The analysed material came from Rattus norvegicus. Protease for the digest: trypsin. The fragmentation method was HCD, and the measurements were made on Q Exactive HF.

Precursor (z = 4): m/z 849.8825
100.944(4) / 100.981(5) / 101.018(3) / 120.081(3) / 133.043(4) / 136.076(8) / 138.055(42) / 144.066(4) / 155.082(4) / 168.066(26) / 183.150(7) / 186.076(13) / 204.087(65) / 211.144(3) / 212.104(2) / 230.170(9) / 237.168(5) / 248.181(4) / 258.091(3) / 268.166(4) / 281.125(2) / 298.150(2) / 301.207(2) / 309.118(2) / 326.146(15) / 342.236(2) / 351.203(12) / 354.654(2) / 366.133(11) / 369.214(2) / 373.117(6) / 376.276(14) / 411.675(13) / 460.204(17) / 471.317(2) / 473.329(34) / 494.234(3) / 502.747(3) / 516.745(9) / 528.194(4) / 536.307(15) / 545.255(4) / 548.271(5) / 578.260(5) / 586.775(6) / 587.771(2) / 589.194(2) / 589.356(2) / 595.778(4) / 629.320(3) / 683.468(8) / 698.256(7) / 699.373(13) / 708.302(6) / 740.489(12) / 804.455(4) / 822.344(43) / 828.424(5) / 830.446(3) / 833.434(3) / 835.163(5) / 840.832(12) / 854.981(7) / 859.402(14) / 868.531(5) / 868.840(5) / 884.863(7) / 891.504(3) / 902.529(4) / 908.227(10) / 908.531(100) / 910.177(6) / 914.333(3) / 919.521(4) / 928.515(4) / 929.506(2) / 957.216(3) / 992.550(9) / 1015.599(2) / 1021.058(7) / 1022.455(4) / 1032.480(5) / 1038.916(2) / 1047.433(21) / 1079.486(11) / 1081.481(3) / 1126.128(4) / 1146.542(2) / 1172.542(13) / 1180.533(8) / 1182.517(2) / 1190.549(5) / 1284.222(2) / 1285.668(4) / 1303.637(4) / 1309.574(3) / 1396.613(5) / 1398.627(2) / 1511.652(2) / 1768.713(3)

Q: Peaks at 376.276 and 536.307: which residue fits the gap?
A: Observed difference: 160.031. Matching residue: cysteine (C) with carbamidomethylation. Residue mass: 160.031.

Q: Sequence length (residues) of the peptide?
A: Its length is 26 residues.

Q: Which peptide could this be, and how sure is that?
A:
* [TMT6plex]-SC[Carbamidomethyl]AC[Carbamidomethyl]NPLGTIPGGNPC[Carbamidomethyl]DSETGYC[Carbamidomethyl]YC[Carbamidomethyl]K[TMT6plex] - near certain

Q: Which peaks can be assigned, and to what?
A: {"b5": 822.344, "y16++": 1047.433, "y2": 536.307, "int(PGGN)": 326.146, "y4": 859.402, "y1": 376.276, "y3": 699.373, "b9-H2O": 1172.542, "y6": 1079.486, "whole tag": 230.170, "imm(Y)": 136.076, "y7": 1180.533, "y12++": 884.863, "int(PC[Carbamidomethyl]D)": 373.117, "b4": 708.302, "y9": 1396.613, "b3": 548.271, "b7": 1032.480, "b9": 1190.549, "int(PLG)": 268.166, "b10": 1303.637, "imm(C(cam))": 133.043, "y12": 1768.713, "y8": 1309.574, "y16-NH3++": 1038.916, "int(PC[Carbamidomethyl]DSE)": 589.194, "int(PGG)": 212.104, "int(PLGT)": 369.214}

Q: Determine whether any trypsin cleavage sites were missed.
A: Count: 0.

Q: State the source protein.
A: Laminin subunit beta-1 (Lamb1, A0A8I5ZQ25), residues 505 to 530; the same sequence is also encoded elsewhere (other genes: 1).

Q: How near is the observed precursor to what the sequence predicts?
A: Referenced to the computed m/z of 849.8761, the error is +7.5 ppm.

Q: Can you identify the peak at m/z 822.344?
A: Peak m/z 822.344 -> b5: the first 5 residues (SCACN), charge 1+.